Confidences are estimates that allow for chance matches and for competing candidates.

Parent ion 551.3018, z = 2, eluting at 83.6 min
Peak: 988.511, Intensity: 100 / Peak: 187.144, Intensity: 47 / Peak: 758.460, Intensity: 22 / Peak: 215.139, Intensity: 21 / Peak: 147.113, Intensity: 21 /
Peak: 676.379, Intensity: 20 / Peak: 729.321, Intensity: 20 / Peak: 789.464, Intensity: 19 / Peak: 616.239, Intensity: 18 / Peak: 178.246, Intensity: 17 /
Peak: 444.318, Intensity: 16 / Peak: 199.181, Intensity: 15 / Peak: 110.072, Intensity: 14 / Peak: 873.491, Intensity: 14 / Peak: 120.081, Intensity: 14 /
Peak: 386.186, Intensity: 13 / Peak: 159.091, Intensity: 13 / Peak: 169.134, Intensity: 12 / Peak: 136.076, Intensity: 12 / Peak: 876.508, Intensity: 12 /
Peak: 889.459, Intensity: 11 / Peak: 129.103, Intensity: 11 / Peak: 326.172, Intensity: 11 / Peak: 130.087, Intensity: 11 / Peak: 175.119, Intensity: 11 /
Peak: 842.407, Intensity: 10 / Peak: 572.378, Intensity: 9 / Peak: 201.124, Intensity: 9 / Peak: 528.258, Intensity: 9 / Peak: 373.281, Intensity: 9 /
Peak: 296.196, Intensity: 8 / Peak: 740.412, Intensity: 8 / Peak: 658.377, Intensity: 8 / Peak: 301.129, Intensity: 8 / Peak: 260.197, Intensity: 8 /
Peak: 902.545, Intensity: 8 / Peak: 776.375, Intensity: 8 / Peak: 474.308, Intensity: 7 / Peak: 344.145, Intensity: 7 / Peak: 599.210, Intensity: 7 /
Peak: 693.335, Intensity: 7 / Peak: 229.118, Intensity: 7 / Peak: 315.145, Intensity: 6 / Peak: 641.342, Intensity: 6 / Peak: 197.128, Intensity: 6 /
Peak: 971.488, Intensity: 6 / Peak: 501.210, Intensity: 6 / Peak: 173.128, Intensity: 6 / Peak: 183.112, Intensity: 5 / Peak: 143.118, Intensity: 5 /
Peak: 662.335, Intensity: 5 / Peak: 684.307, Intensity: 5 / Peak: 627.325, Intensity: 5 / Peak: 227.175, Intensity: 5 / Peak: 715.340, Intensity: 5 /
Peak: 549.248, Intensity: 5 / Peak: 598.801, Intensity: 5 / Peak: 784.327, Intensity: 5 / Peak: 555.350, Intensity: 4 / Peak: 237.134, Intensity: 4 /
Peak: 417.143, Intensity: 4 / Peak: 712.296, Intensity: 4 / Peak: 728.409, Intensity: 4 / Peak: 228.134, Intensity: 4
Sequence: IDDWQALIK
Assignment confidence: 99%
PTMs: none
Formula: C51H80N12O15
Mass error: +2.2 ppm
Explained intensity: 44%
Cleavages seen: 8 of 8
From protein: SLH domain-containing protein (Moth_2088, Q2RGQ8)
Taxon: Moorella thermoacetica
Neutral mass: 1100.589 Da
Stretches of unproven order: none
Explained peaks:
Peak: 988.511, Intensity: 100 "y8" / Peak: 187.144, Intensity: 47 "?" / Peak: 758.460, Intensity: 22 "y6" / Peak: 215.139, Intensity: 21 "?" / Peak: 147.113, Intensity: 21 "y1" /
Peak: 676.379, Intensity: 20 "?" / Peak: 729.321, Intensity: 20 "b6" / Peak: 789.464, Intensity: 19 "?" / Peak: 616.239, Intensity: 18 "?" / Peak: 178.246, Intensity: 17 "?" /
Peak: 444.318, Intensity: 16 "y4" / Peak: 199.181, Intensity: 15 "?" / Peak: 110.072, Intensity: 14 "?" / Peak: 873.491, Intensity: 14 "y7" / Peak: 120.081, Intensity: 14 "?" /
Peak: 386.186, Intensity: 13 "internal-WQA" / Peak: 159.091, Intensity: 13 "Imm-W" / Peak: 169.134, Intensity: 12 "?" / Peak: 136.076, Intensity: 12 "?" / Peak: 876.508, Intensity: 12 "?" /
Peak: 889.459, Intensity: 11 "?" / Peak: 129.103, Intensity: 11 "y1-18" / Peak: 326.172, Intensity: 11 "?" / Peak: 130.087, Intensity: 11 "y1-17" / Peak: 175.119, Intensity: 11 "?" /
Peak: 842.407, Intensity: 10 "b7" / Peak: 572.378, Intensity: 9 "y5" / Peak: 201.124, Intensity: 9 "a2" / Peak: 528.258, Intensity: 9 "?" / Peak: 373.281, Intensity: 9 "y3" /
Peak: 296.196, Intensity: 8 "?" / Peak: 740.412, Intensity: 8 "?" / Peak: 658.377, Intensity: 8 "?" / Peak: 301.129, Intensity: 8 "?" / Peak: 260.197, Intensity: 8 "y2" /
Peak: 902.545, Intensity: 8 "?" / Peak: 776.375, Intensity: 8 "?" / Peak: 474.308, Intensity: 7 "?" / Peak: 344.145, Intensity: 7 "b3" / Peak: 599.210, Intensity: 7 "?" /
Peak: 693.335, Intensity: 7 "?" / Peak: 229.118, Intensity: 7 "b2" / Peak: 315.145, Intensity: 6 "?" / Peak: 641.342, Intensity: 6 "?" / Peak: 197.128, Intensity: 6 "?" /
Peak: 971.488, Intensity: 6 "y8-17" / Peak: 501.210, Intensity: 6 "internal-DWQA" / Peak: 173.128, Intensity: 6 "?" / Peak: 183.112, Intensity: 5 "?" / Peak: 143.118, Intensity: 5 "?" /
Peak: 662.335, Intensity: 5 "?" / Peak: 684.307, Intensity: 5 "?" / Peak: 627.325, Intensity: 5 "?" / Peak: 227.175, Intensity: 5 "?" / Peak: 715.340, Intensity: 5 "?" /
Peak: 549.248, Intensity: 5 "?" / Peak: 598.801, Intensity: 5 "?" / Peak: 784.327, Intensity: 5 "?" / Peak: 555.350, Intensity: 4 "y5-17" / Peak: 237.134, Intensity: 4 "?" /
Peak: 417.143, Intensity: 4 "internal-DDW" / Peak: 712.296, Intensity: 4 "b6-17" / Peak: 728.409, Intensity: 4 "?" / Peak: 228.134, Intensity: 4 "?"

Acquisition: The sample material stems from Moorella thermoacetica ATCC 39073. Sample conditions: strain: ATCC 39073. enzyme=trypsin. Instrument used: Orbitrap Fusion Lumos. Fragmentation used: HCD.